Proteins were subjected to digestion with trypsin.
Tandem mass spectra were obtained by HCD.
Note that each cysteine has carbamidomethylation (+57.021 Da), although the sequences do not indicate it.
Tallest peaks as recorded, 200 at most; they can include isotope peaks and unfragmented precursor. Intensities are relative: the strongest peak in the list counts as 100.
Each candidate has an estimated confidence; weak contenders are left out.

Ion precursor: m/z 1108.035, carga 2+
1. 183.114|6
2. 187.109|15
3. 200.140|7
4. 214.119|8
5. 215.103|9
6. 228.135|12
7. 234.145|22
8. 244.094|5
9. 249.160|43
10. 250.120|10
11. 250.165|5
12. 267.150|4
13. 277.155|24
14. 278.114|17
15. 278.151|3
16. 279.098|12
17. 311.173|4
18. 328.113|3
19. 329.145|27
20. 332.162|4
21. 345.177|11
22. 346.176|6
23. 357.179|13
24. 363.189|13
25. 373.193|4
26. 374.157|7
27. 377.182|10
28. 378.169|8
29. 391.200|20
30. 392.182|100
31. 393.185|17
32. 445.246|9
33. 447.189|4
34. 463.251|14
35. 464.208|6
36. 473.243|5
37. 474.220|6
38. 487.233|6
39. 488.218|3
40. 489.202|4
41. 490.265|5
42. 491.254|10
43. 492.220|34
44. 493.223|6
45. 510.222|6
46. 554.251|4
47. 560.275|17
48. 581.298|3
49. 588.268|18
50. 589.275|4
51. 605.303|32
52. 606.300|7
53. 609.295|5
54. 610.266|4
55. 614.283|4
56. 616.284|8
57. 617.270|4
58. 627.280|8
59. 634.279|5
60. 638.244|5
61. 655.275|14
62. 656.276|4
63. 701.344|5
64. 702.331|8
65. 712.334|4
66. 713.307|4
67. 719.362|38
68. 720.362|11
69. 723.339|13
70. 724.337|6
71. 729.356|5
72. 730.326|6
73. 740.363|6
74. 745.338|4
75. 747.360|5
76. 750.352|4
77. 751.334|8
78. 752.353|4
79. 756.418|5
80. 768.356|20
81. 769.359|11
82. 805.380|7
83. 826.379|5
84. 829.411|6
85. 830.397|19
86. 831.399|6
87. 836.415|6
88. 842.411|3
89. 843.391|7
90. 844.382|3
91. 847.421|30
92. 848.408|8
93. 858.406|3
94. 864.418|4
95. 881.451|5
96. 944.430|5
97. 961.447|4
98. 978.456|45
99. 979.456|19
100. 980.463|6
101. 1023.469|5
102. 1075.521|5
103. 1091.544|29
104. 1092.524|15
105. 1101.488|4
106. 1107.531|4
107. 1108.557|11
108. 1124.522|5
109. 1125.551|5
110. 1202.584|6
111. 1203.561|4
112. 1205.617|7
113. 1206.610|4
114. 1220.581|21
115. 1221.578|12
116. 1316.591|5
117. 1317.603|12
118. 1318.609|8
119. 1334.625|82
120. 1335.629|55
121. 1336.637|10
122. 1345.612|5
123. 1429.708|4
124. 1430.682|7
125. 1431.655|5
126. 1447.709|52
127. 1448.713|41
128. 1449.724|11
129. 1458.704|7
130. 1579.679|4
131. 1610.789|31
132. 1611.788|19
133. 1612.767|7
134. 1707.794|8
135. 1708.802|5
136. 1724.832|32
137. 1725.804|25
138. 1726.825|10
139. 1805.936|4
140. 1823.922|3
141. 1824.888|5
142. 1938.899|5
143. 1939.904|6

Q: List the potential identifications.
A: {"IYDVNYINELMQNLEESK": 0.99}

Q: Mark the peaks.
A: 187.109 is int DV-CO; 200.140 is int IN-CO; 214.119 is int VN; 215.103 is int DV; 228.135 is int IN; 234.145 is y2; 244.094 is int NE; 249.160 is a2; 250.120 is int NY-CO; 250.165 is a2+i; 277.155 is b2; 278.114 is int NY; 279.098 is int YD; 329.145 is int DVN; 345.177 is y3-H2O; 357.179 is int INE; 363.189 is y3; 373.193 is int LMQ; 377.182 is int VNY; 378.169 is int YDV; 391.200 is int NYI; 392.182 is b3; 393.185 is b3+i; 473.243 is b4-H2O; 474.220 is y4-H2O; 487.233 is int LMQN; 488.218 is int NELM; 490.265 is int VNYI; 491.254 is b4; 492.220 is y4; 493.223 is y4+i; 588.268 is b5-NH3; 589.275 is b5-NH3+i; 605.303 is b5; 701.344 is y6-H2O; 702.331 is y6-NH3; 719.362 is y6; 720.362 is y6+i; 740.363 is a6; 750.352 is b6-H2O; 751.334 is b6-NH3; 768.356 is b6; 769.359 is b6+i; 829.411 is y7-H2O; 830.397 is y7-NH3; 831.399 is y7-NH3+i; 847.421 is y7; 864.418 is b7-NH3; 881.451 is b7; 961.447 is y8-NH3; 978.456 is y8; 979.456 is y8+i; 980.463 is y8+2i; 1091.544 is y9; 1124.522 is b9; 1202.584 is y10-H2O; 1203.561 is y10-NH3; 1220.581 is y10; 1221.578 is y10+i; 1316.591 is y11-H2O; 1317.603 is y11-NH3; 1318.609 is y11-NH3+i; 1334.625 is y11; 1335.629 is y11+i; 1336.637 is y11+2i; 1429.708 is y12-H2O; 1430.682 is y12-NH3; 1447.709 is y12; 1448.713 is y12+i; 1449.724 is y12+2i; 1610.789 is y13; 1611.788 is y13+i; 1707.794 is y14-NH3; 1708.802 is y14-NH3+i; 1724.832 is y14; 1823.922 is y15; 1938.899 is y16; 1939.904 is y16+i

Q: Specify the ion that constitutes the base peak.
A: The peak at m/z 392.182 is assigned to b3, which represents the first 3 residues (IYD), charge 1+.

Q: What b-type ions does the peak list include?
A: b2, b3, b4, b5, b6, b7 and b9.

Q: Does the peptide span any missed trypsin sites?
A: Missed cleavages: none.

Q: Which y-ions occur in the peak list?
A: y2, y3, y4, y6, y7, y8, y9, y10, y11, y12, y13, y14, y15 and y16.